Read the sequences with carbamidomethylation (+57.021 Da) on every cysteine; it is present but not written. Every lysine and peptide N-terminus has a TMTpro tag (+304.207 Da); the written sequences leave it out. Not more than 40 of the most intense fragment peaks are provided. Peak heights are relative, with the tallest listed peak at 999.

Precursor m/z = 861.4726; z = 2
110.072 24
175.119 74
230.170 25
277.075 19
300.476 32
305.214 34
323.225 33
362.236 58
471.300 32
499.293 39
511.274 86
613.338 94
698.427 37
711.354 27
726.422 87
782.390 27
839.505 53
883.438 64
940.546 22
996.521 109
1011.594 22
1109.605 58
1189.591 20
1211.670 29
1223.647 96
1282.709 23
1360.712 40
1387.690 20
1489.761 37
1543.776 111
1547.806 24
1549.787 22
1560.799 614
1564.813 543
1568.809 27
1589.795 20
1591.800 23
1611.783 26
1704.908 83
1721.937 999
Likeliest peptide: GHNIITAAEAHQR, 99%
Mods: only the fixed ones | Precursor error: +0.7 ppm | Matched intensity: 56% | Backbone bonds with an ion: 10 of 12 | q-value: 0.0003 | From protein: RING-type E3 ubiquitin transferase (TRIM72, A0A9F5J0R4) | Protein positions: 121-133 | Neutral mass: 1720.931 Da | Order not shown by the fragments: A8-E9, H11-Q12
Matched peaks:
1721.937 → p
996.521 → y9
1223.647 → y11
613.338 → b3
726.422 → b4
511.274 → y4
175.119 → y1
883.438 → y8
362.236 → b1
1109.605 → y10
839.505 → b5
1360.712 → y12
499.293 → b2
698.427 → a4
305.214 → whole tag
471.300 → a2
1211.670 → b9
711.354 → y6
782.390 → y7
110.072 → imm. H
1282.709 → b10
1011.594 → b7
940.546 → b6

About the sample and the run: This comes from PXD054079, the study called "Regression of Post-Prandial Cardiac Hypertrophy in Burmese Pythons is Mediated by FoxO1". This sample is of Python bivittatus origin. Sample details: material: heart ventricle tissue; mixed: pooled feeding timepoints (TMT multiplex). Digestion was done with trypsin. These spectra were measured on Q Exactive HF-X. Fragment m/z values are singly charged equivalents where a charge could be assigned, and as recorded otherwise.